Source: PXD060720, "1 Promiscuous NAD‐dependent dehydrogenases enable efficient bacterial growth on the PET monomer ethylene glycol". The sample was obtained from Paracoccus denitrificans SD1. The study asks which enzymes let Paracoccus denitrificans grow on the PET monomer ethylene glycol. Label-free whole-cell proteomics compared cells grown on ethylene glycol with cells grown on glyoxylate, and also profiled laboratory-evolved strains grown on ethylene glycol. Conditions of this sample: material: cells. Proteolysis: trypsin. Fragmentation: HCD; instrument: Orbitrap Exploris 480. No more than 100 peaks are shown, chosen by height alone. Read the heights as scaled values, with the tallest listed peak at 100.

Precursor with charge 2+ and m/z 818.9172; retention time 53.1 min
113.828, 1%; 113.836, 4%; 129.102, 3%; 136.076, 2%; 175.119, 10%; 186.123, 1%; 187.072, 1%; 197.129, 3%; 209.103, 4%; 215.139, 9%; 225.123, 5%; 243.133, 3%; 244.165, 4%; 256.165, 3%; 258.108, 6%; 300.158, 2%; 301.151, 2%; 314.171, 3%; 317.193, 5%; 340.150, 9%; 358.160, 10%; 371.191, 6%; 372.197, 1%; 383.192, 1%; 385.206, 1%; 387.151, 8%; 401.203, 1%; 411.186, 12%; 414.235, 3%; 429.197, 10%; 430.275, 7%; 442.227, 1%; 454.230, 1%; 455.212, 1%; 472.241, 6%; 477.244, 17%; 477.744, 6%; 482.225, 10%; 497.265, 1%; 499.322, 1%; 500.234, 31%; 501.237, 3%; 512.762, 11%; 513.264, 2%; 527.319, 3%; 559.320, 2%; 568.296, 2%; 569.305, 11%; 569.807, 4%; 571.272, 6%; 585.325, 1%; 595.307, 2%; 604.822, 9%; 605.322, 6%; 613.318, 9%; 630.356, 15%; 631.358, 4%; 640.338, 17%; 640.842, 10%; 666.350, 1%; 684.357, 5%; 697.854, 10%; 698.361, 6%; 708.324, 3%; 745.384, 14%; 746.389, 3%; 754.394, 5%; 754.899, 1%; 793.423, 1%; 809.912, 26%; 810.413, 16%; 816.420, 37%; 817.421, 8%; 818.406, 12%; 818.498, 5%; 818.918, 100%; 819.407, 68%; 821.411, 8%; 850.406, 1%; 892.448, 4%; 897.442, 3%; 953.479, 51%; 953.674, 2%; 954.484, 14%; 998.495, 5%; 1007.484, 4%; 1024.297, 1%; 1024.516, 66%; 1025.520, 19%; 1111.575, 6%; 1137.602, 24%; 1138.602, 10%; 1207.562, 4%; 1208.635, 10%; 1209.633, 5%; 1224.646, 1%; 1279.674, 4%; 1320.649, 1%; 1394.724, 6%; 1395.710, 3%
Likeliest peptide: ELDAAIAHADAEIAAR [0.99]
PTMs: none
Mass error: -1.1 ppm
Bonds covered: 14 of 15
Taxon: Paracoccus denitrificans
Stretches of unproven order: none
Interpreted peaks:
175.119: y1
317.193: y3
430.275: y4
559.320: y5
630.356: y6
745.384: y7
816.420: y8
953.479: y9
477.244: y9++
1024.516: y10
512.762: y10++
1137.602: y11
569.305: y11++
1208.635: y12
604.822: y12++
1279.674: y13
640.338: y13++
697.854: y14++
754.394: y15++
243.133: b2
358.160: b3
429.197: b4
500.234: b5
613.318: b6
684.357: b7
821.411: b8
892.448: b9
1007.484: b10
1207.562: b12
1320.649: b13
225.123: b2-H2O
340.150: b3-H2O
411.186: b4-H2O
482.225: b5-H2O
595.307: b6-H2O
666.350: b7-H2O
215.139: a2
401.203: a4
472.241: a5
585.325: a6
793.423: a8
809.912: prec-H2O++
818.918: prec++
187.072: int(DA)
209.103: int(AH)
256.165: int(AAI)
258.108: int(DAA)
300.158: int(LDA)
314.171: int(AEI)
371.191: int(LDAA)
385.206: int(AEIA)
387.151: int(ADAE)
372.197: int(LDAA) 13C
477.744: y9++ 13C
501.237: b5 13C
513.264: y10++ 13C
569.807: y11++ 13C
605.322: y12++ 13C
631.358: y6 13C
640.842: y13++ 13C
698.361: y14++ 13C
746.389: y7 13C
754.899: y15++ 13C
810.413: prec-H2O++ 13C
817.421: y8 13C
954.484: y9 13C
1025.520: y10 13C
1138.602: y11 13C
1209.633: y12 13C